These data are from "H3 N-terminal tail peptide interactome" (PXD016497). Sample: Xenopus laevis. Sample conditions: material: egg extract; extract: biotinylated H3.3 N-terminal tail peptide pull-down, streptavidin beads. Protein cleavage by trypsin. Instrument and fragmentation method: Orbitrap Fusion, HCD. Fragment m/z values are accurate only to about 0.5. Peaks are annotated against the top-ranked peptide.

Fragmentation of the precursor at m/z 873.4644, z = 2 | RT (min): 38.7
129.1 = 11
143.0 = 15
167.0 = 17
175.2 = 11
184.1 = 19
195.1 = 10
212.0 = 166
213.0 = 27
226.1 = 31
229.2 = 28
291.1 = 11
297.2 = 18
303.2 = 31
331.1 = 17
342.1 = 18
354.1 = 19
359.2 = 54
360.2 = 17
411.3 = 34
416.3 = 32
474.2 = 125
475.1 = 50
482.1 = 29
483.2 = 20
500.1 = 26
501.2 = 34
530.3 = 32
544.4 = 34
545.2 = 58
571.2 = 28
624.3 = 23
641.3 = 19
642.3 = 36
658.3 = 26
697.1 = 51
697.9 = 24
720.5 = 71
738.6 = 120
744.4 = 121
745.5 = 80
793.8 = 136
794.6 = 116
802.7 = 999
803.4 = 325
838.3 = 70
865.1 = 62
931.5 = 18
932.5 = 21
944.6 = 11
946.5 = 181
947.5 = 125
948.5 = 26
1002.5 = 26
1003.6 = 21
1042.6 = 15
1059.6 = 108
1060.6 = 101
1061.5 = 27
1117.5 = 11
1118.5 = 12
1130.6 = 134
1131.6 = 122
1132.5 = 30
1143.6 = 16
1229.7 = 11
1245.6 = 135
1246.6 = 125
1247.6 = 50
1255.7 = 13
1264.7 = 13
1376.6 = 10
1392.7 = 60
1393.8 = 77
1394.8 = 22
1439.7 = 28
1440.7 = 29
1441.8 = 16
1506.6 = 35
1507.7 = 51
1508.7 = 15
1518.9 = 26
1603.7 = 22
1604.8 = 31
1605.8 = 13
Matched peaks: y1-H2O at 129.1, b2 at 143.0, a3 at 212.0, y2 at 303.2, b4 at 354.1, y3 at 416.3, y8++ at 474.2, b5 at 501.2, y9++ at 530.3, y4 at 544.4, y6 at 744.4, y14++ at 802.7, y8 at 946.5, y8 M+1 at 947.5, b10 at 1002.5, y9 at 1059.6, y10 at 1130.6, y11 at 1245.6, y11 M+1 at 1246.6, y12 at 1392.7, y13 at 1506.6, y14 at 1603.7
Possible peptides:
1) AAPNFDALSDAEKLRK, probability 99%
Calculated monoisotopic mass: 1744.9108 Da
Mass error: +2.0 ppm
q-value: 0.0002
Measured neutral mass: 1744.914 Da
Stretches of unproven order: S9-D10, A11-E12, R15-K16